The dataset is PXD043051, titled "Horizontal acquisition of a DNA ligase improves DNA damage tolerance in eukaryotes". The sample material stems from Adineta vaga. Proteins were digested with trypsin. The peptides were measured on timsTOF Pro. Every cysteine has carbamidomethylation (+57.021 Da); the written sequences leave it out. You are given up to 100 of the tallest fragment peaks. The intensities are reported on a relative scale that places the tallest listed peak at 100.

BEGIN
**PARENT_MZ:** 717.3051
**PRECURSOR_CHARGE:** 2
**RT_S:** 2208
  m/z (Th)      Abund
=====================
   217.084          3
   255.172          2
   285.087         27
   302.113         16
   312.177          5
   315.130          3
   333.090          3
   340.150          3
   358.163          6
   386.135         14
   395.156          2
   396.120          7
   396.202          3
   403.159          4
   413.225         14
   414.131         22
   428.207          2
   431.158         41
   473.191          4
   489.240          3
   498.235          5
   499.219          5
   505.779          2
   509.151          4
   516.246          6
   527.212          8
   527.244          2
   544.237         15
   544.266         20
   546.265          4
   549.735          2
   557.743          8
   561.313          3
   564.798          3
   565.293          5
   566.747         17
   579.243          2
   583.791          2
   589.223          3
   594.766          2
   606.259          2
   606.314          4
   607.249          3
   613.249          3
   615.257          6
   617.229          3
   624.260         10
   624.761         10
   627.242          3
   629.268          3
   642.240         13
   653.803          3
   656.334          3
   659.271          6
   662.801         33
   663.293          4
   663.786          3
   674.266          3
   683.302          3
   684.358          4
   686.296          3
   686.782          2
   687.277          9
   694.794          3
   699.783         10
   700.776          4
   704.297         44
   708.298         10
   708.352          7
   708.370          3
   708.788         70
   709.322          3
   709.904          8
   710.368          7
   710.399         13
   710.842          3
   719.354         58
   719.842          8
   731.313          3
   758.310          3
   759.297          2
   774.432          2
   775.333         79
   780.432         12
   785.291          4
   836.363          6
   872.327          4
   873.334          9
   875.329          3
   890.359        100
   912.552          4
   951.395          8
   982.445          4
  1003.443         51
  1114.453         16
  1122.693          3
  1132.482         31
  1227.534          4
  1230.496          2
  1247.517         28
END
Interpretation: not identified
Precursor neutral mass: 1432.596 Da